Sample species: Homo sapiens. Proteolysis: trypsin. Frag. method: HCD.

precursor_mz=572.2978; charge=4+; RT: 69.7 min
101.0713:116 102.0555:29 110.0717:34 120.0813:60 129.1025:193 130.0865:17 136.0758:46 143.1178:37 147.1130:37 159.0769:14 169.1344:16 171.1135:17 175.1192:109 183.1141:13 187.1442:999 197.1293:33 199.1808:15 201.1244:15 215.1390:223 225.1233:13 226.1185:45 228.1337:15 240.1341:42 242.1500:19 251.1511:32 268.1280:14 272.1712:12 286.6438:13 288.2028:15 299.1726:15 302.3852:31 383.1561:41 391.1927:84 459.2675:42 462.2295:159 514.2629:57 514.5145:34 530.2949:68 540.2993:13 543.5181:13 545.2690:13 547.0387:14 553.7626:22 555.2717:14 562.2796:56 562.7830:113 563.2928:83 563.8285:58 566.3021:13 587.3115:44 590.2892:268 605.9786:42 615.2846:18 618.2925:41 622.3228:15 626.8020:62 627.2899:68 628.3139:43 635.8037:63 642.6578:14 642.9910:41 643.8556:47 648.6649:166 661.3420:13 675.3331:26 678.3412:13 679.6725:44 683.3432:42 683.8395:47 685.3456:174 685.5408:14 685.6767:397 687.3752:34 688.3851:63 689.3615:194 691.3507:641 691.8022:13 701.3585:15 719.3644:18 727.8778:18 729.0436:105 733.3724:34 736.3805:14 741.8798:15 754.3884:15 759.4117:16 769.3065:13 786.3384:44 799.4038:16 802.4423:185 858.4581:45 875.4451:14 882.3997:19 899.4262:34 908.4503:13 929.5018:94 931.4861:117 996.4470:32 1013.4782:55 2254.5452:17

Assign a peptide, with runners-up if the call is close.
{"TLQQEREDLNKELVQASER": "very strong, 99%"}

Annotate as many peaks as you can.
187.14 a2, 691.35 y17 3+, 590.29 y5, 215.14 b2, 689.36 y6, 802.44 y7, 648.66 y16 3+, 462.23 y4, 931.49 y8, 101.07 imm Q, 175.12 y1, 729.04 y18 3+, 391.19 y3, 530.29 y9 2+, 514.26 internal REDL, 643.86 y11 2+, 587.31 y10 2+, 605.98 y15 3+, 197.13 b2-H2O, 102.06 imm E, 242.15 internal LQ, 799.40 b13 2+, 228.13 internal LN, 299.17 internal VQA, 159.08 internal AS, 547.04 y18 4+, 678.34 b11 2+, 566.30 b14 3+, 286.64 y5-H2O 2+